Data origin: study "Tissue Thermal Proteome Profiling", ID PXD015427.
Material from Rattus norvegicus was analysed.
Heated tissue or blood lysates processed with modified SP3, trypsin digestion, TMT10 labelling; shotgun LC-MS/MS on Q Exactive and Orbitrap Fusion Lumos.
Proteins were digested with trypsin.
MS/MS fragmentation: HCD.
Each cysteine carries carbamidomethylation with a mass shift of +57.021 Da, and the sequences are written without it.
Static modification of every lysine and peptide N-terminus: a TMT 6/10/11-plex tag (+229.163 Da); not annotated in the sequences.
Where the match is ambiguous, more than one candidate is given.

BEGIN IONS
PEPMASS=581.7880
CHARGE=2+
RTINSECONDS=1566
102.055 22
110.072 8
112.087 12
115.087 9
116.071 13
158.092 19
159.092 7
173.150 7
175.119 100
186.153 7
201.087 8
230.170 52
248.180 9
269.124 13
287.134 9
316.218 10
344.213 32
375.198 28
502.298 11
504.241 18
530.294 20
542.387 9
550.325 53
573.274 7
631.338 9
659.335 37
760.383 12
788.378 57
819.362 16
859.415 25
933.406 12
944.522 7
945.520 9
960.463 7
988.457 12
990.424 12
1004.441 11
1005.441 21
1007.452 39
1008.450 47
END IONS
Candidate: NWEEAER - 99%
Matched intensity: 65% | Observed mass: 1161.561 Da
Explained peaks:
102.055  immonium E
112.087  immonium R-NH3
158.092  y1-NH3
159.092  immonium W
175.119  y1
201.087  int(EA)
230.170  cleaved tag
287.134  y2-NH3
316.218  a1
344.213  b1
375.198  y3
502.298  a2
504.241  y4
530.294  b2
573.274  precursor-NH3^2+
631.338  a3
659.335  b3
760.383  a4
788.378  b4
819.362  y6
859.415  b5
960.463  a6
988.457  b6